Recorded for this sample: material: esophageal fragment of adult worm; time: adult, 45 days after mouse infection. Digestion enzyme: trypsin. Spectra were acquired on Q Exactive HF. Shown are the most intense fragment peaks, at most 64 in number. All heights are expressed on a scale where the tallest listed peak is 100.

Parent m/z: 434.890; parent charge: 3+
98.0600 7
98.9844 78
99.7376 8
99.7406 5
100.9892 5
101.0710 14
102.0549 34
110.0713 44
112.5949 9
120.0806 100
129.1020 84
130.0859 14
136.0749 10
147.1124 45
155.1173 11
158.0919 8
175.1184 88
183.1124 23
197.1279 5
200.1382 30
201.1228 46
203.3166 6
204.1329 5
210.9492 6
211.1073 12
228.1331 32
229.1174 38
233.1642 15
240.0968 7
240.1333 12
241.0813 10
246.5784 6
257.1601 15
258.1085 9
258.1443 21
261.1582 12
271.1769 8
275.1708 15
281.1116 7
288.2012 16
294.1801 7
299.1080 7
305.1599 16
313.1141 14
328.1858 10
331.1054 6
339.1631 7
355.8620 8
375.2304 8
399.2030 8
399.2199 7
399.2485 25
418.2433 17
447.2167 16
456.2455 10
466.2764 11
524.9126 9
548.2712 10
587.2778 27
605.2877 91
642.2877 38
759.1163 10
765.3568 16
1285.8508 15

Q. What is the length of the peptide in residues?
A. The peptide has 12 residues.

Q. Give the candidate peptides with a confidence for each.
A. VEVQEIGTGDQK 0.99

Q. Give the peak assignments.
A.
147.1124 → y_1
275.1708 → y_2
447.2167 → y_4
548.2712 → y_5
605.2877 → y_6
229.1174 → b_2
328.1858 → b_3
456.2455 → b_4
129.1020 → y_1-18
130.0859 → y_1-17
257.1601 → y_2-18
258.1443 → y_2-17
587.2778 → y_6-18
211.1073 → b_2-18
201.1228 → a_2
101.0710 → imm(Q)
102.0549 → imm(E)

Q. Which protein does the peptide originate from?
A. Basement membrane-specific heparan sulfate proteoglycan core protein (A0A5K4F322), residues 3492 to 3503 (other genes whose proteins hold it: 1).